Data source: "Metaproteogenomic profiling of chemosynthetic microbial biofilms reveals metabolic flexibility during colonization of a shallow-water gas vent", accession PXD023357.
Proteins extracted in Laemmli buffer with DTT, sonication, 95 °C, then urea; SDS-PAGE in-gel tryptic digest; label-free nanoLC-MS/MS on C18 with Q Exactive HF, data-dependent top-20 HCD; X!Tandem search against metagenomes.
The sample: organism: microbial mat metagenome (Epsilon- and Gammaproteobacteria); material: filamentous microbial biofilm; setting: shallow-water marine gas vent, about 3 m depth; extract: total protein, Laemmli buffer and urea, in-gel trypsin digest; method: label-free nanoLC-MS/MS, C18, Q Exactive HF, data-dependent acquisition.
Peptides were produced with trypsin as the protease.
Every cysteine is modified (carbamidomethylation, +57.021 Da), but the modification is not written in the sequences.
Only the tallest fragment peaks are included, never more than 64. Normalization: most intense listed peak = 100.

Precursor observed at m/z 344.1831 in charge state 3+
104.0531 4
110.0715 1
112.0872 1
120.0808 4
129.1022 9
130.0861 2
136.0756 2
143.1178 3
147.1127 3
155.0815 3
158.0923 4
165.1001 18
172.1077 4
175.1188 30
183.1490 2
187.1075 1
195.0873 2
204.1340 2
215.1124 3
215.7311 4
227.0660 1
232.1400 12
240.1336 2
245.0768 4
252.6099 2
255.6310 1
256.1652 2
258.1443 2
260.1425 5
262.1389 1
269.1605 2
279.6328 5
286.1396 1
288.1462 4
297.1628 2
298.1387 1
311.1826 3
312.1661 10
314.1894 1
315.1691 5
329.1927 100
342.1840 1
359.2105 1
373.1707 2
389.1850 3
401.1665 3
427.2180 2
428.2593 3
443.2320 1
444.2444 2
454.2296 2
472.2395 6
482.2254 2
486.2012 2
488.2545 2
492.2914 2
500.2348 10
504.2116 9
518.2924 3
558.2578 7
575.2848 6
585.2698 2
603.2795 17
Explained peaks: 175.1188 y1, 232.1400 y2, 329.1927 y3, 165.1001 y3++, 428.2593 y4, 260.1425 b2, 389.1850 b3, 504.2116 b4, 252.6099 b4++, 603.2795 b5, 158.0923 y1-NH3, 215.1124 y2-NH3, 311.1826 y3-H2O, 312.1661 y3-NH3, 486.2012 b4-H2O, 585.2698 b5-H2O, 575.2848 a5, 155.0815 internal-PG, 227.0660 internal-ED-H2O, 240.1336 internal-KE-H2O, 245.0768 internal-ED, 258.1443 internal-KE, 373.1707 internal-KED, 472.2395 internal-KEDV, 104.0531 immonium M, 112.0872 immonium R-NH3
Putative peptide: MKEDVVPGR (very high)
Chemical formula: C43H75N13O14S
Calculated mass: 1029.5277 Da
Precursor error: -0.2 ppm
Intensity explained: 71%
Bonds covered: 7 of 8
Residues whose order the peaks leave open: M1-K2